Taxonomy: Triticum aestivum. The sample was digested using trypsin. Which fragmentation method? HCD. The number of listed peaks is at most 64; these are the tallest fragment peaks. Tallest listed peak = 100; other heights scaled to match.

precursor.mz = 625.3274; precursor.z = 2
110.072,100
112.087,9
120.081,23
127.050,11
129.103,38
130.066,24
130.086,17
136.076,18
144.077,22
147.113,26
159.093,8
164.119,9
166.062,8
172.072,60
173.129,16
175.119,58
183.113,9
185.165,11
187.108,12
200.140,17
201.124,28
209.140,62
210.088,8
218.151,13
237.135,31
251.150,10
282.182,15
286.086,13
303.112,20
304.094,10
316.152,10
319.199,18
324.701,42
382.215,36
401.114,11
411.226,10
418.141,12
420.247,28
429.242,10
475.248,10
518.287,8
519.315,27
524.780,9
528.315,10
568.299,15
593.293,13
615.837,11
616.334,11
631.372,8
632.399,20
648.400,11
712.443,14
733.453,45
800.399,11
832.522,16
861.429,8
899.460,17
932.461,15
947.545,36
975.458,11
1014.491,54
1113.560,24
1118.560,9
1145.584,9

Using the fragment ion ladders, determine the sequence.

Given a precursor m/z of 625.3274 and a charge of 2+, the neutral mass equals 1248.640 Da.

y fragments, read from the C-terminus, starting with one water and one proton (19.018):
y1 147.113: +128.095 = K
y2 218.151: +71.038 = A
y3 319.199: +101.048 = T
y4 420.247: +101.048 = T
y5 519.315: +99.068 = V
y6 632.399: +113.084 = L/I
y7 733.453: +101.054 = T
y8 832.522: +99.069 = V
y9 947.545: +115.023 = D
Spacing between the final y ion and MH+: 302.10 = an unassigned stretch

From a start of one proton (1.007), the b ions read from the N-terminal end:
b2 172.072: +171.065 = possibly G + N
b3 303.112: +131.040 = M
b4 418.141: +115.029 = D

Together the steps give (171.065 Da)MDVTLVTTAK, with each open stretch written as its mass. Read L as L or I.

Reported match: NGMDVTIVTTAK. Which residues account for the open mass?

NG accounts for the 171.065 gap (calc. 171.064).
Peptide mass: 1248.638 Da (calculated).

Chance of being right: 0.99
Labelled peaks: y1 at 147.113; y2 at 218.151; y3 at 319.199; y4 at 420.247; y5 at 519.315; y6 at 632.399; y7 at 733.453; y8 at 832.522; y9 at 947.545; b2 at 172.072; b3 at 303.112; b4 at 418.141; y1-H2O at 129.103; y1-NH3 at 130.086; y2-H2O at 200.140; y2-NH3 at 201.124; b3-NH3 at 286.086; b4-NH3 at 401.114; b10-H2O at 1014.491; a2 at 144.077; int DVT at 316.152